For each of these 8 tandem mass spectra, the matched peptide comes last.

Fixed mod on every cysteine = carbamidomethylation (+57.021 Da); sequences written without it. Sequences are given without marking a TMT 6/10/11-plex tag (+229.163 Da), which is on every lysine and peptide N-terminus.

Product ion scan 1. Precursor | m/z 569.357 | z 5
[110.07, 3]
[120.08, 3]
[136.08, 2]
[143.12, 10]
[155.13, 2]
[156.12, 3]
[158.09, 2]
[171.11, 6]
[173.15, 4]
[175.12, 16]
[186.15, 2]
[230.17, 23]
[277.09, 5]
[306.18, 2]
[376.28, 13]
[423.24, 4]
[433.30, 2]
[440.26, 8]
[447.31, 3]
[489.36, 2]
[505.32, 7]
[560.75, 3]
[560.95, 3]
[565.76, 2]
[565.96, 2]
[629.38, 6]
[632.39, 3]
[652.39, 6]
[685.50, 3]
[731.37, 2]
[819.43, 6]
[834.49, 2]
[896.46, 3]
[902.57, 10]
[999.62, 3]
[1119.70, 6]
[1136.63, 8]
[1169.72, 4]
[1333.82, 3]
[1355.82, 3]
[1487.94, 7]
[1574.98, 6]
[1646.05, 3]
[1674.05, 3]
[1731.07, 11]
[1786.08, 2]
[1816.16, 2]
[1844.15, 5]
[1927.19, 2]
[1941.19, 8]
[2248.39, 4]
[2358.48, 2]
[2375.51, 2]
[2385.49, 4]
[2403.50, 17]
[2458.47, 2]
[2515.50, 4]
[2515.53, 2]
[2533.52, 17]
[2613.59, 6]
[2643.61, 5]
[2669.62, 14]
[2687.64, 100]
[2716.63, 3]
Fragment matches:
- y_1, 175.12
- y_4, 440.26
- y_7, 999.62
- y_9, 1169.72
- y_11, 1355.82
- y_14, 1941.19
- b_4, 902.57
- b_7, 1487.94
- b_8, 1574.98
- b_9, 1674.05
- b_10, 1731.07
- b_11, 1844.15
- b_14, 2403.50
- y_1-NH3, 158.09
- y_4-NH3, 423.24
- b_12-H2O, 1927.19
- b_14-H2O, 2385.49
- a_9, 1646.05
- a_11, 1816.16
- a_14, 2375.51
- precursor-H2O^5, 565.76
- precursor-NH3^5, 565.96
- tag ion, 230.17
Assignment: VKTDKVESVGLTTKPPAR, fairly confident
Bond coverage: 8 of 17

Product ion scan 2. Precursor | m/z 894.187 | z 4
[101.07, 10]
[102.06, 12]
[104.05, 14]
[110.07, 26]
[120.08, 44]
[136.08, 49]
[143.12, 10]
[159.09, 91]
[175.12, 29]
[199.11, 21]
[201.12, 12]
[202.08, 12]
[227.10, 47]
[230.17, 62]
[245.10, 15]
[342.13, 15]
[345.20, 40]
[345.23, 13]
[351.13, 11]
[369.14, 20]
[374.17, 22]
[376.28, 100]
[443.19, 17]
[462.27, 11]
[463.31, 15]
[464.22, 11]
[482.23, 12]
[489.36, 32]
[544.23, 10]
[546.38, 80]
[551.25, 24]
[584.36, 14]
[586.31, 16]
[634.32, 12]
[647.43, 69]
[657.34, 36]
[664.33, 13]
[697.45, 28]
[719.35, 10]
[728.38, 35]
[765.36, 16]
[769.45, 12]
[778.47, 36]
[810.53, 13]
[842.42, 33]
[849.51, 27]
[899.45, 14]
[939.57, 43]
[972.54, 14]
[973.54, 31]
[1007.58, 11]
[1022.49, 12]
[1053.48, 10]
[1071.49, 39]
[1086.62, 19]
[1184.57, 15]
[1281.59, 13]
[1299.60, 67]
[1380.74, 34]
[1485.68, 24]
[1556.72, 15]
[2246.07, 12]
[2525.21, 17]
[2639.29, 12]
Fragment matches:
- y_1, 376.28
- y_2, 489.36
- y_3, 546.38
- y_4, 647.43
- y_5, 778.47
- y_6, 849.51
- y_8, 1007.58
- y_11, 1380.74
- b_1, 345.20
- b_4, 586.31
- b_5, 657.34
- b_6, 728.38
- b_7, 842.42
- b_8, 899.45
- b_10, 1071.49
- b_11, 1184.57
- b_12, 1299.60
- b_13, 1485.68
- b_14, 1556.72
- b_10-H2O, 1053.48
- b_12-H2O, 1281.59
- internal PE-CO, 199.11
- internal NS, 202.08
- internal PE, 227.10
- internal PEF, 374.17
- imm(E), 102.06
- imm(M), 104.05
- imm(F), 120.08
- imm(Y), 136.08
- imm(W), 159.09
- tag ion, 230.17
Assignment: DPGSAANGGDLDWANSSSYVPEFSAAMTGLK, confident
Bond coverage: 19 of 30

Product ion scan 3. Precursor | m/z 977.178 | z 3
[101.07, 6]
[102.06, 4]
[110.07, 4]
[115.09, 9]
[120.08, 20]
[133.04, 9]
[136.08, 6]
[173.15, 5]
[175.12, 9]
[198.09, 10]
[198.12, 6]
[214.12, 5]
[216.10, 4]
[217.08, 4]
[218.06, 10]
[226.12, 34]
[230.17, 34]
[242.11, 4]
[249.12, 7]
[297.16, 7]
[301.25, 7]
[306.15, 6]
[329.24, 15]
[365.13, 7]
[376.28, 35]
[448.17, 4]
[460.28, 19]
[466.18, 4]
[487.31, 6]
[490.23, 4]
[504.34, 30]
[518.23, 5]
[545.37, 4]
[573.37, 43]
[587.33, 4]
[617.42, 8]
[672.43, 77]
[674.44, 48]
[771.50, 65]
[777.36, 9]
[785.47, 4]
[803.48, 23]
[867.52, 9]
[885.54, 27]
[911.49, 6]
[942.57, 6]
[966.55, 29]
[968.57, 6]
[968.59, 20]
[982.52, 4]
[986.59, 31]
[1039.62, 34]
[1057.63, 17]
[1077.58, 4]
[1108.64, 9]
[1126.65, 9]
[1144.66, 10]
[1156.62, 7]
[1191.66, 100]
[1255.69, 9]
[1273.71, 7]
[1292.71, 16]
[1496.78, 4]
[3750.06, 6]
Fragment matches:
- y_1, 376.28
- y_2, 504.34
- y_3, 617.42
- y_4, 674.44
- y_5, 803.48
- y_6, 966.55
- y_8, 1191.66
- y_9, 1292.71
- b_1, 329.24
- b_2, 460.28
- b_3, 573.37
- b_4, 672.43
- b_5, 771.50
- b_6, 885.54
- b_7, 986.59
- b_8, 1057.63
- b_9, 1144.66
- b_10, 1273.71
- y_2-NH3, 487.31
- y_5-H2O, 785.47
- y_7-NH3, 1077.58
- y_8-H2O^2, 587.33
- b_7-H2O, 968.59
- b_8-H2O, 1039.62
- b_9-H2O, 1126.65
- b_10-H2O, 1255.69
- a_1, 301.25
- a_3, 545.37
- internal NT-H2O, 198.09
- internal PQ-CO, 198.12
- internal VN, 214.12
- internal NT, 216.10
- internal SE, 217.08
- internal CG, 218.06
- internal PQ, 226.12
- internal FT, 249.12
- internal GFT, 306.15
- internal CGF, 365.13
- internal CGFT, 466.18
- internal TPQY, 490.23
- internal PQYE, 518.23
- imm(Q), 101.07
- imm(E), 102.06
- imm(F), 120.08
- imm(C(cam)), 133.04
- imm(Y), 136.08
- tag ion, 230.17
Assignment: VMLVVNTASECGFTPQYEGLQK, confident
Bond coverage: 18 of 21

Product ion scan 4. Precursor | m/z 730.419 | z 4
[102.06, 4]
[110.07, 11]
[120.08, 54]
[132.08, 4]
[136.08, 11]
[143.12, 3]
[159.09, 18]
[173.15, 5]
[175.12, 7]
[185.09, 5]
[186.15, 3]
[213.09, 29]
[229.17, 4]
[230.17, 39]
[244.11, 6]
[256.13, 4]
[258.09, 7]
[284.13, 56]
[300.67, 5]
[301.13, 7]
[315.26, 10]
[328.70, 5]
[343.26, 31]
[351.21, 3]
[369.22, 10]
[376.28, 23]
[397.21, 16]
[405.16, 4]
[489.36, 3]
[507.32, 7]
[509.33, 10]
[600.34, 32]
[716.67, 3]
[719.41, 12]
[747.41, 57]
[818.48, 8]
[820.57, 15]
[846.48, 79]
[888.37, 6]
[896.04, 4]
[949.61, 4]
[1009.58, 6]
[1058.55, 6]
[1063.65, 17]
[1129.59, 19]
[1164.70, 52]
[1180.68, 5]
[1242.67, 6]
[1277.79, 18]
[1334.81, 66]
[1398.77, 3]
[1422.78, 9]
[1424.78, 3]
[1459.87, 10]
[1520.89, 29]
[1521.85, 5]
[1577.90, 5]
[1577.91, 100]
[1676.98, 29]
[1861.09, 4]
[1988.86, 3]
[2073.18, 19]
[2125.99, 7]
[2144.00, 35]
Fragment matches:
- y_1, 376.28
- y_3, 820.57
- y_4, 949.61
- y_5, 1063.65
- y_6, 1164.70
- y_7, 1277.79
- y_8, 1334.81
- y_9, 1520.89
- y_10, 1577.91
- y_11, 1676.98
- y_13, 1861.09
- y_15, 2073.18
- b_1, 343.26
- b_3, 600.34
- b_4, 747.41
- b_5, 846.48
- b_7, 1058.55
- b_8, 1129.59
- b_9, 1242.67
- b_11, 1398.77
- a_1, 315.26
- a_4, 719.41
- a_5, 818.48
- internal PD-CO, 185.09
- internal PD, 213.09
- internal GW, 244.11
- internal PC, 258.09
- internal PDA, 284.13
- internal GWG, 301.13
- internal PDAL, 397.21
- internal PCF, 405.16
- imm(E), 102.06
- imm(F), 120.08
- imm(W), 159.09
- tag ion, 230.17
Assignment: IPCFVPDALVGWGITNESKK, confident
Bond coverage: 16 of 19

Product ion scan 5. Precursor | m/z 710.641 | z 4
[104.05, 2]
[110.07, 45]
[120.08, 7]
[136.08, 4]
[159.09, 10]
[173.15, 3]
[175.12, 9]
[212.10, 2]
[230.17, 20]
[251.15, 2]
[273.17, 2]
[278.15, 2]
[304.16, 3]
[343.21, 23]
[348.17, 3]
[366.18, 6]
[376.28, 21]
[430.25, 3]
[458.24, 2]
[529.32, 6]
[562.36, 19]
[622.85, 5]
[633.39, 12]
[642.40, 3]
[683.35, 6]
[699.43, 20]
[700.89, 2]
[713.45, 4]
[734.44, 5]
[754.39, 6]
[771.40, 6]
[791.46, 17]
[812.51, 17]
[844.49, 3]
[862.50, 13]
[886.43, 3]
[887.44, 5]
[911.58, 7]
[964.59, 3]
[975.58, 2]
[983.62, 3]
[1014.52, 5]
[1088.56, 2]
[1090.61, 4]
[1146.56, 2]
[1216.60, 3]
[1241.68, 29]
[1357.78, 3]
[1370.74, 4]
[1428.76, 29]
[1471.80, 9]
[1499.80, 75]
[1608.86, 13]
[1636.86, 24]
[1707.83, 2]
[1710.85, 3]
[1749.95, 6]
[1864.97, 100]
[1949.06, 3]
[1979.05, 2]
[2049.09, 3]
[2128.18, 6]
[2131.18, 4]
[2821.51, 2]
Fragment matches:
- y_1, 376.28
- y_2, 562.36
- y_3, 633.39
- y_4, 734.44
- y_5, 791.46
- y_6, 862.50
- y_7, 975.58
- y_8, 1090.61
- b_4, 964.59
- b_7, 1428.76
- b_8, 1499.80
- b_9, 1636.86
- b_10, 1749.95
- b_11, 1864.97
- b_13, 2049.09
- y_2-NH3^2, 273.17
- y_6-H2O, 844.49
- a_8, 1471.80
- a_9, 1608.86
- internal HL, 251.15
- internal HLD, 366.18
- imm(H), 110.07
- imm(F), 120.08
- imm(Y), 136.08
- imm(W), 159.09
- tag ion, 230.17
Assignment: FTEKYDWAHLDIAGTAWK, confident
Bond coverage: 12 of 17

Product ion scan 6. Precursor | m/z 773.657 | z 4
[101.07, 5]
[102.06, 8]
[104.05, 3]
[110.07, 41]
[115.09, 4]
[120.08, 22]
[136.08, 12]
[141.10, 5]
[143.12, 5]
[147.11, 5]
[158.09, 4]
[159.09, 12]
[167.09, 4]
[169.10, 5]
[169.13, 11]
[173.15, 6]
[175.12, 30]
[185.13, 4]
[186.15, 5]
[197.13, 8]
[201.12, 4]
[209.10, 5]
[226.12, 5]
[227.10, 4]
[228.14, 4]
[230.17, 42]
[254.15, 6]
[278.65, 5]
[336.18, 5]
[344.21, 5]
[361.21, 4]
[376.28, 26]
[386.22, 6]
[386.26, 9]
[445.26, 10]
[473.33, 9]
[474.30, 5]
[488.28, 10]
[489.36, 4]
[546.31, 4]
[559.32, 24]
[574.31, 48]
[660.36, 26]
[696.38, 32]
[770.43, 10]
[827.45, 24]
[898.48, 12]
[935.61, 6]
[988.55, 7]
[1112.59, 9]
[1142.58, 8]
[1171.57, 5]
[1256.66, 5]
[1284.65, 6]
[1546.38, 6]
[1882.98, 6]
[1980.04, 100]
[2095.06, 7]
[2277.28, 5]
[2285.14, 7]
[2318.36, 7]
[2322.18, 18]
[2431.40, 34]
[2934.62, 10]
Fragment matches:
- y_1, 175.12
- y_4, 488.28
- y_5, 559.32
- y_6, 696.38
- y_17, 1882.98
- y_18, 1980.04
- y_19, 2095.06
- y_22, 2322.18
- b_1, 344.21
- b_2, 445.26
- b_3, 574.31
- b_5, 770.43
- b_6, 827.45
- b_7, 898.48
- b_9, 1112.59
- y_1-NH3, 158.09
- a_3, 546.31
- internal PA-CO, 141.10
- internal PA, 169.10
- internal PV-CO, 169.13
- internal AL, 185.13
- internal PV, 197.13
- internal HA, 209.10
- internal EP, 227.10
- internal VGA, 228.14
- internal PVG, 254.15
- imm(E), 102.06
- imm(H), 110.07
- imm(F), 120.08
- tag ion, 230.17
Assignment: NTEPVGAVDPALFREEAEGALHAAIER, confident
Bond coverage: 13 of 26

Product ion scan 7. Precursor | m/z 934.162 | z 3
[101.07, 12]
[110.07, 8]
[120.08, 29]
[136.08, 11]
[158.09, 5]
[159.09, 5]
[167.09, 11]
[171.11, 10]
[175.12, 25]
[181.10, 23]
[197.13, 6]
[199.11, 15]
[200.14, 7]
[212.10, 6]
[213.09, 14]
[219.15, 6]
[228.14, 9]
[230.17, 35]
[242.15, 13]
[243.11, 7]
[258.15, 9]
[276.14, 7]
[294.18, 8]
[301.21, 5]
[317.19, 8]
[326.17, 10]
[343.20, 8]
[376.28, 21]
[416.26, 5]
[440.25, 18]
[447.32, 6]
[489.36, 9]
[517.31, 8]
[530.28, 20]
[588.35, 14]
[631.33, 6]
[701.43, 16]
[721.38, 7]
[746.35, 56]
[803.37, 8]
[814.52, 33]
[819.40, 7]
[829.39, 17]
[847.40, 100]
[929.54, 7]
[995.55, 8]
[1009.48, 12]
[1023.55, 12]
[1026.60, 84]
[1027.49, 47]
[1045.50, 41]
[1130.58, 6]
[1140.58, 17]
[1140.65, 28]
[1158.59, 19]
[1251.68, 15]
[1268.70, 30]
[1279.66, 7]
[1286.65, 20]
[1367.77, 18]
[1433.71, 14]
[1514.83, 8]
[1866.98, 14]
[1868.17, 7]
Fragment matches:
- y_1, 175.12
- y_3, 317.19
- y_4, 416.26
- y_5, 517.31
- y_6, 588.35
- y_7, 701.43
- y_8, 814.52
- y_9, 929.54
- y_10, 1026.60
- y_11, 1140.65
- y_12, 1268.70
- y_13, 1367.77
- y_14, 1514.83
- b_1, 301.21
- b_3, 530.28
- b_4, 631.33
- b_5, 746.35
- b_6, 847.40
- b_8, 1045.50
- b_9, 1158.59
- b_10, 1286.65
- b_11, 1433.71
- y_1-NH3, 158.09
- y_12-NH3, 1251.68
- b_6-H2O, 829.39
- b_8-H2O, 1027.49
- b_9-H2O, 1140.58
- a_6, 819.40
- internal VA, 171.11
- internal TP-H2O, 181.10
- internal TP, 199.11
- internal VQ-CO, 200.14
- internal NP, 212.10
- internal PD, 213.09
- internal VQ, 228.14
- internal LQ, 242.15
- internal QN, 243.11
- internal QF, 276.14
- internal PDI, 326.17
- internal TLQ, 343.20
- internal PTLQ, 440.25
- imm(Q), 101.07
- imm(F), 120.08
- tag ion, 230.17
Assignment: ANDTDTPTLQFVQNPDILATVAAR, confident
Bond coverage: 20 of 23

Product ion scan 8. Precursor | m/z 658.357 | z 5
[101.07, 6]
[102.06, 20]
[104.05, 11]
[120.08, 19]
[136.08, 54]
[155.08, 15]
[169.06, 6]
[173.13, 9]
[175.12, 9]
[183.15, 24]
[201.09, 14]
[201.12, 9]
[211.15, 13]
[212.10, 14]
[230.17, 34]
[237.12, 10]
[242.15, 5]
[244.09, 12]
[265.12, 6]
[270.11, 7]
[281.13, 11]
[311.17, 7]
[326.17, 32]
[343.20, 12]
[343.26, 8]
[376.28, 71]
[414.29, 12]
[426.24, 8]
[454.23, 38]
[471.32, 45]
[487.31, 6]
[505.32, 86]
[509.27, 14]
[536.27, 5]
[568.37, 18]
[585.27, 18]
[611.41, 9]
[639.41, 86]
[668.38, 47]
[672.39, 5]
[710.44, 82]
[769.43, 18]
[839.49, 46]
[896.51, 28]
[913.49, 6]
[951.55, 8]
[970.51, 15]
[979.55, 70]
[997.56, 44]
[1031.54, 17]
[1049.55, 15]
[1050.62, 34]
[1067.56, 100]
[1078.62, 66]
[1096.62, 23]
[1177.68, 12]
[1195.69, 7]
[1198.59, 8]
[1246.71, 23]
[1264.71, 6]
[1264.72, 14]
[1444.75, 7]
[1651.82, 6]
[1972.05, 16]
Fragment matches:
- y_1, 376.28
- y_2, 505.32
- y_3, 668.38
- y_4, 769.43
- y_6, 913.49
- y_7, 970.51
- y_8, 1067.56
- y_9, 1198.59
- y_13, 1651.82
- b_1, 343.26
- b_2, 414.29
- b_3, 471.32
- b_4, 568.37
- b_5, 639.41
- b_6, 710.44
- b_7, 839.49
- b_8, 896.51
- b_9, 997.56
- b_10, 1096.62
- b_11, 1195.69
- y_2-H2O, 487.31
- y_8-H2O, 1049.55
- b_9-H2O, 979.55
- b_10-H2O, 1078.62
- b_11-H2O, 1177.68
- b_12-H2O, 1264.71
- a_5, 611.41
- internal GP, 155.08
- internal TV-CO, 173.13
- internal LP-CO, 183.15
- internal AE, 201.09
- internal TV, 201.12
- internal LP, 211.15
- internal PGG, 212.10
- internal TY-CO, 237.12
- internal LAG, 242.15
- internal DQ, 244.09
- internal TY, 265.12
- internal PLD, 326.17
- internal PLDQ, 454.23
- internal PLDQM, 585.27
- imm(Q), 101.07
- imm(E), 102.06
- imm(M), 104.05
- imm(Y), 136.08
- tag ion, 230.17
Assignment: LAGPAAEGTVVSLAGLPLDQMPGGSTYEK, confident
Bond coverage: 20 of 28

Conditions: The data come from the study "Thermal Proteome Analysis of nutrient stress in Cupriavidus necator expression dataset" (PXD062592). Biological source: Cupriavidus necator H16. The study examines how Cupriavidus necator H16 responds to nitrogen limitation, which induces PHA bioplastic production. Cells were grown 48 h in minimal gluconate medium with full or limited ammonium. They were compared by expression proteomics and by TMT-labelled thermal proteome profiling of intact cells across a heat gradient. Digestion of the proteins employed trypsin. The instrument in this experiment was Q Exactive. Note that fragments of known charge are reported as if singly charged.